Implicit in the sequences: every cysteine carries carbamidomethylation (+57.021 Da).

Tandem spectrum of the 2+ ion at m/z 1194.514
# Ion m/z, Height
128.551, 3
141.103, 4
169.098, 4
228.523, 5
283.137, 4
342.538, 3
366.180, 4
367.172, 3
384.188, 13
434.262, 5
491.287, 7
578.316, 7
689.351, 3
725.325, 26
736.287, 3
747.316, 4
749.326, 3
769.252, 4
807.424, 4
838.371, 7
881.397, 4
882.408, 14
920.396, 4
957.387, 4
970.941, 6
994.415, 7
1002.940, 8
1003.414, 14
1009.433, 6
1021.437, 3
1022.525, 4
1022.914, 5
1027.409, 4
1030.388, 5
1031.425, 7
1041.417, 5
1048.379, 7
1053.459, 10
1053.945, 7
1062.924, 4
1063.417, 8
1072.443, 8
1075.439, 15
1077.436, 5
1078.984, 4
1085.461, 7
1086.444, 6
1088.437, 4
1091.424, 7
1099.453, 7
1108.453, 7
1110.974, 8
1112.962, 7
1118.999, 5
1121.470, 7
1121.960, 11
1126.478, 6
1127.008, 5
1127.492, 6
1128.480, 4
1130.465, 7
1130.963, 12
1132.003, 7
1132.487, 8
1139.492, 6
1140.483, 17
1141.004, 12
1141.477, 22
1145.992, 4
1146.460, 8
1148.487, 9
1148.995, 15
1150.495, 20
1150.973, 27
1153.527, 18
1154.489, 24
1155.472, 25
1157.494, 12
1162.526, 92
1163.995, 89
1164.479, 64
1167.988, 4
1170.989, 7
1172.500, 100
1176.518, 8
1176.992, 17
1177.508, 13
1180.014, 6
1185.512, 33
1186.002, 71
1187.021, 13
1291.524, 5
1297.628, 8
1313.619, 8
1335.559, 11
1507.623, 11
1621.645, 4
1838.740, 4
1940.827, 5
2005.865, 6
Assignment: APNTPASGANGDGSMSQTQSGSTVK + a potassium ion in place of a proton (+37.956 Da) (site open)
Conf.: 0.40
Other possibilities: anything else, probability 0.60
Measured neutral mass: 2387.013 Da
Explained peaks: a2 141.103, b2 169.098, b3 283.137, b4-H2O 366.180, b4 384.188, y4 434.262, y5 491.287, y6 578.316, y7-NH3 689.351, y8 807.424, b10 881.397, y21-NH3^2 994.415, y21^2 1002.940, y10 1022.525, y22^2 1053.459, b12 1091.424, y24-NH3^2 1150.495, precursor-H2O^2 1185.512, precursor-NH3^2 1186.002, y13 1297.628, y15 1507.623, y16 1621.645

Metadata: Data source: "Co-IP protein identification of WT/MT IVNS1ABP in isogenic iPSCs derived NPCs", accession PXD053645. Sample from Homo sapiens. Recorded for this sample: material: iPSC-derived neural progenitor cells; extract: IVNS1ABP antibody co-immunoprecipitation. Enzymatic digestion was performed using trypsin. Setup: LTQ Orbitrap Elite, HCD.